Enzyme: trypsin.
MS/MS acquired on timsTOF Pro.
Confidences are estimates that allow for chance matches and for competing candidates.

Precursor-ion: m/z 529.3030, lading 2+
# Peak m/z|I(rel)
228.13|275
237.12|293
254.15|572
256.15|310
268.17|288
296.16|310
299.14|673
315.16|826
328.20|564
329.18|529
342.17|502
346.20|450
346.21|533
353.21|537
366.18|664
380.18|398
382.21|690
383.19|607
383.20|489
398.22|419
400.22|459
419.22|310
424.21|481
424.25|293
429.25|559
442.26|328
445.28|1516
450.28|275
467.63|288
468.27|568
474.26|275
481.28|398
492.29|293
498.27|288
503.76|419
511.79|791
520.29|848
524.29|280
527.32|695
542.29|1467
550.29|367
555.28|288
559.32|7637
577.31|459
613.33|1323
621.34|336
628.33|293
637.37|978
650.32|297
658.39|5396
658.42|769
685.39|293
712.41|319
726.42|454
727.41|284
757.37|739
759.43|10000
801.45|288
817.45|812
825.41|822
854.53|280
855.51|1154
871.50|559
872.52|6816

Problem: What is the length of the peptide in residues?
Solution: It has 10 residues.

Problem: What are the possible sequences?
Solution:
#1 GQLTVNVQAK [0.99]

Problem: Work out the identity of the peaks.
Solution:
346.21,y(3)
445.28,y(4)
559.32,y(5)
658.39,y(6)
759.43,y(7)
872.52,y(8)
400.22,b(4)
613.33,b(6)
712.41,b(7)
328.20,y(3)-18
329.18,y(3)-17
542.29,y(5)-17
855.51,y(8)-17
492.29,y(9)-17^2+
382.21,b(4)-18
383.19,b(4)-17
481.28,b(5)-18
520.29,prec-18^2+

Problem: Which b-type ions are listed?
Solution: b4, b6 and b7.

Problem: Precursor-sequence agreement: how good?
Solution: Using the theoretical m/z of 529.3037, one obtains an error of -1.2 ppm.